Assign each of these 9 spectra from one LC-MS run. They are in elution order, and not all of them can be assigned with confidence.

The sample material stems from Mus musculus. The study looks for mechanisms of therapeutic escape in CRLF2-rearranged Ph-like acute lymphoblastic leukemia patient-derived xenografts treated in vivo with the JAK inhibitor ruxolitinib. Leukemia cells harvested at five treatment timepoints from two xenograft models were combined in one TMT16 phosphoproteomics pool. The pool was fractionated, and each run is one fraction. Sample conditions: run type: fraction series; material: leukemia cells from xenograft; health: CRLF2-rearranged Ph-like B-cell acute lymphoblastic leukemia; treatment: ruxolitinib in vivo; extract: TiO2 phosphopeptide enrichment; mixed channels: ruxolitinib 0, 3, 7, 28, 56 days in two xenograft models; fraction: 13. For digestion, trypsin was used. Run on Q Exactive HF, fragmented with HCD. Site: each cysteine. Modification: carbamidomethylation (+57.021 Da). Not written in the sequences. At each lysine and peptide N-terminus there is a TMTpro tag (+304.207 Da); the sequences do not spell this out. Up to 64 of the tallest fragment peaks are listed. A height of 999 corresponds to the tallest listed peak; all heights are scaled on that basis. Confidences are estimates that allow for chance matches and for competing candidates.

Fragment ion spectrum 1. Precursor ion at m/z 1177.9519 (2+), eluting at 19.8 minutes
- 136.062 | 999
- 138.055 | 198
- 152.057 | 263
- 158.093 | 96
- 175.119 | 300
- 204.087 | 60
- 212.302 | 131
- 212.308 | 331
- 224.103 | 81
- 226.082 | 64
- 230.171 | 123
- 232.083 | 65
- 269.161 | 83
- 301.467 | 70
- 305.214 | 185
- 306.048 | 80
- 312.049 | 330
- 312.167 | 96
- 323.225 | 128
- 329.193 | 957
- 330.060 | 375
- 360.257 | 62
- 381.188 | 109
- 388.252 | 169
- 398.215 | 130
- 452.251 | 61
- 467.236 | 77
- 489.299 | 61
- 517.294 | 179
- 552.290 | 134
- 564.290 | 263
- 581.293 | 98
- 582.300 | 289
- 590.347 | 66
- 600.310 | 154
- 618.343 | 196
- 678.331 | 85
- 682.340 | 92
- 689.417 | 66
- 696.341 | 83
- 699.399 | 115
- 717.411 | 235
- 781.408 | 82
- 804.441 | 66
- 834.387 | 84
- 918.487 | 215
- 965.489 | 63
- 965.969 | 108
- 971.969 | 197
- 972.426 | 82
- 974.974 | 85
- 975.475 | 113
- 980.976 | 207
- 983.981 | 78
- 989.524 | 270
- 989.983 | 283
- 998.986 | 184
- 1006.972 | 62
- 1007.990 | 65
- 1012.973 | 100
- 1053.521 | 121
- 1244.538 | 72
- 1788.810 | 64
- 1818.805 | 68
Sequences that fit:
#1 M[Oxidation]ETVSNASS[Phospho]SS[Phospho]NPSS[Phospho]PGR 0.20
#2 M[Oxidation]ETVSNASS[Phospho]S[Phospho]SNPSS[Phospho]PGR 0.15
#3 M[Oxidation]ETVSNASSS[Phospho]S[Phospho]NPSS[Phospho]PGR 0.15
#4 M[Oxidation]ETVSNAS[Phospho]SSS[Phospho]NPSS[Phospho]PGR 0.10
The doubt is over which residue is modified.
Precursor neutral mass: 2353.889 Da
Annotated peaks, assuming the first:
158.09,y1-17
175.12,y1
305.21,cleaved tag
312.17,y3-17
329.19,y3
398.22,y4-98
452.25,b1
517.29,b2-64
581.29,b2
582.30,y6-98
618.34,b3-64
682.34,b3
696.34,y7-98
717.41,b4-64
781.41,b4
804.44,b5-64
918.49,b6-64
989.52,b7-64
1053.52,b7

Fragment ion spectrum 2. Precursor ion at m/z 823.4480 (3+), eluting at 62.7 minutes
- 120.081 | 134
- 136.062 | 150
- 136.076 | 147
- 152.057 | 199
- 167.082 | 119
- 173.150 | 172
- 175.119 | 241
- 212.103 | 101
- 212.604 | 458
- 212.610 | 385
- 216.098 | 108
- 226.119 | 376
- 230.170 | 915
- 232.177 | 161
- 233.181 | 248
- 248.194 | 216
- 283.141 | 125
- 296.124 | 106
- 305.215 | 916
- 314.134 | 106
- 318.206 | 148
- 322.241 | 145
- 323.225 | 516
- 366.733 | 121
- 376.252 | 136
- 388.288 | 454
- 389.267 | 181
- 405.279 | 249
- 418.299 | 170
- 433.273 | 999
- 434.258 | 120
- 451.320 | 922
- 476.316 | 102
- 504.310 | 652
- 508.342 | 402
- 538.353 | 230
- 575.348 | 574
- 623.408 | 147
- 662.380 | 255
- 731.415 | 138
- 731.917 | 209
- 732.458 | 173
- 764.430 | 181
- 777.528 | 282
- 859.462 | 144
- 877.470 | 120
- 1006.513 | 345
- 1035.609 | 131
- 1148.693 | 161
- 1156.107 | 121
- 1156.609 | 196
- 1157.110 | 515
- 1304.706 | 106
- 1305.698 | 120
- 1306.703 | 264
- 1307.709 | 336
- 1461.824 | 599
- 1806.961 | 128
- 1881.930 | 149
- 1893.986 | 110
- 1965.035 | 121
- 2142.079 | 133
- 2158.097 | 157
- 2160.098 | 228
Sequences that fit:
#1 QAASSQEPSELEELRGK picked at isotope +1 0.90
Modifications: only the fixed ones
Precursor neutral mass: 2467.322 Da (M+1 peak)
Order taken from the database: S5-Q6, P8-E10, L14-R15
Annotated peaks:
296.12,int(EPS-18)
305.22,cleaved tag
314.13,int(EPS)
389.27,y4^2
405.28,a1
433.27,b1
451.32,y1
476.32,a2
504.31,b2
508.34,y2
575.35,b3
662.38,b4
731.42,y10^2
731.92,y10^2 M+1
777.53,y4
859.46,b6-18
877.47,b6
1006.51,b7
1035.61,y6
1148.69,y7
1461.82,y10

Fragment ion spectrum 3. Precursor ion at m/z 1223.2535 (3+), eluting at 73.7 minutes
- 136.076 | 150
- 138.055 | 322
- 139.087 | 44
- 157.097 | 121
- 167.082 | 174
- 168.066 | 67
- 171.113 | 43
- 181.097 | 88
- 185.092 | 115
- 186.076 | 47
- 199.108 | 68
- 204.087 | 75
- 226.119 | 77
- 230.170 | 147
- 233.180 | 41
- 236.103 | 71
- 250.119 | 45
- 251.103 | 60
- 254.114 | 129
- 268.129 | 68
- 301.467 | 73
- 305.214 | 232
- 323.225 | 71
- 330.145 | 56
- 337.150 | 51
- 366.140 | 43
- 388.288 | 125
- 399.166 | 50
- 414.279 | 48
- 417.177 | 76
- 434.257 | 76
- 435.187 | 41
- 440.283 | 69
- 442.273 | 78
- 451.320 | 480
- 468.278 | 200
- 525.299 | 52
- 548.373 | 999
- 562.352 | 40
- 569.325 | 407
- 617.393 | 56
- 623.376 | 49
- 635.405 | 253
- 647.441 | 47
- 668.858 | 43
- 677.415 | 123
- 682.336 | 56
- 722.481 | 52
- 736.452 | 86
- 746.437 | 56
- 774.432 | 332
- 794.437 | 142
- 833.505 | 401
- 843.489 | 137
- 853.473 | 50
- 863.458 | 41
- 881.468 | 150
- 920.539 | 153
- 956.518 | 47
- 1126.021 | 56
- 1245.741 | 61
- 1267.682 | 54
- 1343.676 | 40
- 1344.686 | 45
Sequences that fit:
#1 YTPQSPTYTPSSPSYSPSS[Phospho]PSYSPTSPK picked at isotope +1 0.30
#2 YTPQSPTYTPSS[Phospho]PSYSPSSPSYSPTSPK picked at isotope +1 0.20
#3 YTPQSPTYTPSSPSYS[Phospho]PSSPSYSPTSPK picked at isotope +1 0.20
#4 YTPQSPTYTPS[Phospho]SPSYSPSSPSYSPTSPK picked at isotope +1 0.05
The doubt is over which residue is modified.
Precursor neutral mass: 3666.739 Da (M+1 peak)
Annotated peaks, assuming the first:
136.08,immonium Y
157.10,int(SP-28)
167.08,int(SP-18)
171.11,int(TP-28)
181.10,int(TP-18)
185.09,int(SP)
199.11,int(TP)
226.12,int(PQ)
251.10,int(SY)
305.21,cleaved tag
435.19,int(SPSY)
440.28,a1
451.32,y1
468.28,b1
548.37,y2
569.33,b2
617.39,y3-18
635.41,y3
668.86,y10-98^2
736.45,y4
794.44,b4
833.51,y5
853.47,a5
863.46,b5-18
881.47,b5
920.54,y6
1267.68,y9
1343.68,b9
1344.69,b9 M+1

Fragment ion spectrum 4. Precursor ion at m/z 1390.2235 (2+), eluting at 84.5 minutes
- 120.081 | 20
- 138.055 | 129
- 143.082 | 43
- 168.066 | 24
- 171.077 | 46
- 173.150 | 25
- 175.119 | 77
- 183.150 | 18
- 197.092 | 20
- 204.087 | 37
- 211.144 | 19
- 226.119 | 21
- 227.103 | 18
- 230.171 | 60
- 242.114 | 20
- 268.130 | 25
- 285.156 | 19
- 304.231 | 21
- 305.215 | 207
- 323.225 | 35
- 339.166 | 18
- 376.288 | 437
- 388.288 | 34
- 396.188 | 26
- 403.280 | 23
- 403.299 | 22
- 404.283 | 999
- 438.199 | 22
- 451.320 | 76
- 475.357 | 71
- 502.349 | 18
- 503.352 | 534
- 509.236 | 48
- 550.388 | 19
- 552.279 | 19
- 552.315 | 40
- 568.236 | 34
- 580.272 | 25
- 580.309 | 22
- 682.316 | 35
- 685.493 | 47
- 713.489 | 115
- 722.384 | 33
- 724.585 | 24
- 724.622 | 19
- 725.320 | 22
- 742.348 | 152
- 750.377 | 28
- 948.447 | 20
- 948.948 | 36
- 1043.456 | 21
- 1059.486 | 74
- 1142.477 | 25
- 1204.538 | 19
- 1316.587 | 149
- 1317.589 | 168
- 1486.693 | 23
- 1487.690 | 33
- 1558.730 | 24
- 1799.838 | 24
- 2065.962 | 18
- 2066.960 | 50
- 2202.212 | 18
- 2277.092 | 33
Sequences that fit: unassigned
Precursor neutral mass: 2778.432 Da

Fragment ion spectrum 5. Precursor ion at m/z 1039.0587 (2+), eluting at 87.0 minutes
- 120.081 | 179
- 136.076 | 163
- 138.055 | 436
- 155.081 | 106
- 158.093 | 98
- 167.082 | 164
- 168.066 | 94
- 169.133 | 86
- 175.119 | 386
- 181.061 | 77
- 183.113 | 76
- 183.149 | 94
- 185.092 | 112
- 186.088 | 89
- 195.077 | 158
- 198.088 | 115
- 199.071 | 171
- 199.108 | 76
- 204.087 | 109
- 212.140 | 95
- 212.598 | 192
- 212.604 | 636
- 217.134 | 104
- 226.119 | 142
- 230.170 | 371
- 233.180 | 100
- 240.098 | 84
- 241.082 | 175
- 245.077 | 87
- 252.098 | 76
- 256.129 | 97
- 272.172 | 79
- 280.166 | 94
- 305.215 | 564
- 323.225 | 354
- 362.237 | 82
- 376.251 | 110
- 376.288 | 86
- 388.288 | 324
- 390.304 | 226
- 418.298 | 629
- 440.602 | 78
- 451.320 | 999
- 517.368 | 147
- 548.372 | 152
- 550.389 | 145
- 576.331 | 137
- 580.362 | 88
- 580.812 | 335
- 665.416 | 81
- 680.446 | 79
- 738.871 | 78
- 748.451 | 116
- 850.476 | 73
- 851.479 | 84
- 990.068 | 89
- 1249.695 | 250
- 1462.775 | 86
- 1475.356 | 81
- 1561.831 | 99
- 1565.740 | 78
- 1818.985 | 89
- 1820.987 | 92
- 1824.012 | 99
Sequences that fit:
#1 IVSGSPIST[Phospho]PSPSPLPR picked at isotope +1 0.40
#2 IVSGSPIS[Phospho]TPSPSPLPR picked at isotope +1 0.25
#3 IVSGS[Phospho]PISTPSPSPLPR picked at isotope +1 0.10
The doubt is over which residue is modified.
Precursor neutral mass: 2076.103 Da (M+1 peak)
Annotated peaks, assuming the first:
158.09,y1-17
175.12,y1
272.17,y2
305.22,cleaved tag
390.30,a1
418.30,b1
517.37,b2
748.45,b5
850.48,y8
851.48,y8 M+1

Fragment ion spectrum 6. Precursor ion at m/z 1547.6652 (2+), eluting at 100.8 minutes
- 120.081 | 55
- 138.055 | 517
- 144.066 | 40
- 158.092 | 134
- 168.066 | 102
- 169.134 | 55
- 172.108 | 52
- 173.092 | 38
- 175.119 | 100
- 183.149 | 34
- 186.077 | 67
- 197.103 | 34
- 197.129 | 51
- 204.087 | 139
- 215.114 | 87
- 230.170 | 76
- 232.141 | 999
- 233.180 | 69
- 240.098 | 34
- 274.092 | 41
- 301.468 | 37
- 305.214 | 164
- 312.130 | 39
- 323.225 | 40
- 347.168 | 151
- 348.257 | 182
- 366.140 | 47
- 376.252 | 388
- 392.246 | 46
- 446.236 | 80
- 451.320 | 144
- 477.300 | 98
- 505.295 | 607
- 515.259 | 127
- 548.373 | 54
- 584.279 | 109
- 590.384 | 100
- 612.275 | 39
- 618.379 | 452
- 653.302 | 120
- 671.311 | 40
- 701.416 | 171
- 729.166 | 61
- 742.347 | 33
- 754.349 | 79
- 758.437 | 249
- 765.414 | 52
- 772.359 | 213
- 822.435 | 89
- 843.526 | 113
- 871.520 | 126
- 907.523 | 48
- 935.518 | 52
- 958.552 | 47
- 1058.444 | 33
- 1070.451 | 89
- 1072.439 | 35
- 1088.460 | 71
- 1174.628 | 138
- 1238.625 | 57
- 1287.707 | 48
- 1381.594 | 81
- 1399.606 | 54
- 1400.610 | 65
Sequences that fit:
#1 AELM[Oxidation]GISTDIFPVDNS[Phospho]DTSSS[Phospho]VDGR picked at isotope +1 0.20
#2 AELM[Oxidation]GISTDIFPVDNSDTSS[Phospho]S[Phospho]VDGR picked at isotope +1 0.20
#3 AELM[Oxidation]GISTDIFPVDNSDTS[Phospho]SS[Phospho]VDGR picked at isotope +1 0.10
#4 AELM[Oxidation]GISTDIFPVDNSDT[Phospho]SSS[Phospho]VDGR picked at isotope +1 0.10
The doubt is over which residue is modified.
Precursor neutral mass: 3093.316 Da (M+1 peak)
Annotated peaks, assuming the first:
120.08,immonium F
158.09,y1-17
169.13,int(PV-28)
175.12,y1
197.13,int(PV)
215.11,y2-17
232.14,y2
305.21,cleaved tag
347.17,y3
348.26,a1
376.25,b1
446.24,y4
477.30,a2
505.30,b2
515.26,y5-98
590.38,a3
618.38,b3
701.42,b4-64
758.44,b5-64
765.41,b4
822.44,b5
871.52,b6-64
907.52,a6
935.52,b6
958.55,b7-64
1174.63,b9-64
1238.63,b9
1287.71,b10-64

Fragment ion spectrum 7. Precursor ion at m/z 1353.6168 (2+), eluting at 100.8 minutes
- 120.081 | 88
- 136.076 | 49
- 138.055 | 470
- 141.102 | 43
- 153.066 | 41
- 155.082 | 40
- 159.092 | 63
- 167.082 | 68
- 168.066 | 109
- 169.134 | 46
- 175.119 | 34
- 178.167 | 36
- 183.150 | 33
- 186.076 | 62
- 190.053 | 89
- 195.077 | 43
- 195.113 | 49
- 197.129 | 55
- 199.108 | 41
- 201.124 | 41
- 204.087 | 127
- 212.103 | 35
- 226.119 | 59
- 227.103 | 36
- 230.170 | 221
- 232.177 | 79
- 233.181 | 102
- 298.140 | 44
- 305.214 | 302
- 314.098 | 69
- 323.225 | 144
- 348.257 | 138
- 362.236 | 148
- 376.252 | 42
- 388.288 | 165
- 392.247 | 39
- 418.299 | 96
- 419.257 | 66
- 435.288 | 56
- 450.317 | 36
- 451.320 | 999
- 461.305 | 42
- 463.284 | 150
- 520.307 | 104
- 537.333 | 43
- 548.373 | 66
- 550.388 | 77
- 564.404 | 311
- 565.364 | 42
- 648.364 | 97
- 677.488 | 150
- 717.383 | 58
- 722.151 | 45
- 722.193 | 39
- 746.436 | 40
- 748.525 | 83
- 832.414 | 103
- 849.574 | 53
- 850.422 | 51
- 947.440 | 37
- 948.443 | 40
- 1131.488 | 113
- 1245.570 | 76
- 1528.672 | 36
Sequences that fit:
#1 GTGQS[Phospho]DDS[Phospho]DIWDDTALIK picked at isotope +1 0.90
Modifications: phosphorylation on S5 and phosphorylation on S8
Precursor neutral mass: 2705.219 Da (M+1 peak)
Order taken from the database: S5-D13
Annotated peaks:
159.09,immonium W
305.21,cleaved tag
362.24,b1
435.29,a2
451.32,y1
463.28,b2
520.31,b3
564.40,y2
648.36,b4
677.49,y3
717.38,b5-98
748.53,y4
832.41,b6-98
849.57,y5
947.44,b7-98
948.44,b7-98 M+1

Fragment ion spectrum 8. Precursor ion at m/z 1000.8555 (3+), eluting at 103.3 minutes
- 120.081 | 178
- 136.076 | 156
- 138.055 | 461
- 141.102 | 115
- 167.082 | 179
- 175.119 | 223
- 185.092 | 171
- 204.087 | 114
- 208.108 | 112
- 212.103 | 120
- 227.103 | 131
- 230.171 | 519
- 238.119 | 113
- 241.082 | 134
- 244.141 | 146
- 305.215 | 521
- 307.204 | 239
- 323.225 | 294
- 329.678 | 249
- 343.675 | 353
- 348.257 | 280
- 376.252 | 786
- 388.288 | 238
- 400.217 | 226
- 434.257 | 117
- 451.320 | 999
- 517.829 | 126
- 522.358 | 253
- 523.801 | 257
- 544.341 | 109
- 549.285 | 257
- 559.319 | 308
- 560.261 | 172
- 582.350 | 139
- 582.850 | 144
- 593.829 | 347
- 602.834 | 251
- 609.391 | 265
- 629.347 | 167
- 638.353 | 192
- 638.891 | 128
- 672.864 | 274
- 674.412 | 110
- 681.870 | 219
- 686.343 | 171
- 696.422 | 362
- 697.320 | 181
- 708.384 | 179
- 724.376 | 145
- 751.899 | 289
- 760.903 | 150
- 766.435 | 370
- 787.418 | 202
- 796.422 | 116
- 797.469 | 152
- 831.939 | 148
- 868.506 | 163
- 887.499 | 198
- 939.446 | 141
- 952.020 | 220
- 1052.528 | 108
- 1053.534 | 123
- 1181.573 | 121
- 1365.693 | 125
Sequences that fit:
#1 APKEELAS[Phospho]DLEEMATSSAK picked at isotope +1 0.99
Modifications: phosphorylation on S8
Precursor neutral mass: 2999.545 Da (M+1 peak)
Order taken from the database: P2-E4, S8-M13
Annotated peaks:
305.22,cleaved tag
348.26,a1
376.25,b1
451.32,y1
517.83,b4^2
522.36,y2
582.35,b5^2
582.85,b5^2 M+1
609.39,y3
638.89,b6^2
674.41,b7^2
696.42,y4
766.44,b9-98^2
797.47,y5
868.51,y6
887.50,b11-98^2
952.02,b12-98^2

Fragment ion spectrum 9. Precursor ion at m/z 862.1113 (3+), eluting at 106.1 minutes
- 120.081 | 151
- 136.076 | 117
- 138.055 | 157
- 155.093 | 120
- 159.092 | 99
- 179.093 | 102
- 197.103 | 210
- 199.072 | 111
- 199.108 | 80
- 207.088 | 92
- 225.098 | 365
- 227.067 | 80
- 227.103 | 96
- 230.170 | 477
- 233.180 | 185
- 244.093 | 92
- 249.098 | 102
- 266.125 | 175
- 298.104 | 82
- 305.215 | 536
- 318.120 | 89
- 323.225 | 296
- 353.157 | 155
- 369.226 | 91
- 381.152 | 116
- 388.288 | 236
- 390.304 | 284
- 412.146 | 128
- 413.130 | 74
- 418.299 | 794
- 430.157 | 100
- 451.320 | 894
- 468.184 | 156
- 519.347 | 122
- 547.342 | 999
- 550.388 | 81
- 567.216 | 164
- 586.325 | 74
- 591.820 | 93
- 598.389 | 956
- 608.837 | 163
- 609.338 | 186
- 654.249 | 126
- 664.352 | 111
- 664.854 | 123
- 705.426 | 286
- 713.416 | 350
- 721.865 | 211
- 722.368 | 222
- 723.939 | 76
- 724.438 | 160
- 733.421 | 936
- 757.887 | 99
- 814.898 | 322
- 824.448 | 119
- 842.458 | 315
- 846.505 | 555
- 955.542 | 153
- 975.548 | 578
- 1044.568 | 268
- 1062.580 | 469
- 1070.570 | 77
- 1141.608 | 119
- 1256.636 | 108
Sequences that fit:
#1 IEWLESHQDADIEDFK picked at isotope +1 0.90
Modifications: only the fixed ones
Precursor neutral mass: 2583.312 Da (M+1 peak)
Order taken from the database: H7-Q8
Annotated peaks:
120.08,immonium F
159.09,immonium W
197.10,int(SH-28)
207.09,int(SH-18)
225.10,int(SH)
244.09,int(QD)
266.13,int(HQ)
305.22,cleaved tag
353.16,int(SHQ)
381.15,int(HQD)
390.30,a1
418.30,b1
430.16,int(QDAD)
451.32,y1
468.18,int(SHQD)
519.35,a2
547.34,b2
598.39,y2
664.35,b8^2
664.85,b8^2 M+1
705.43,a3
713.42,y3
721.87,b9^2
722.37,b9^2 M+1
733.42,b3
814.90,b11^2
824.45,y4-18
842.46,y4
846.51,b4
955.54,y5
975.55,b5
1044.57,b6-18
1062.58,b6
1070.57,y6
1141.61,y7
1256.64,y8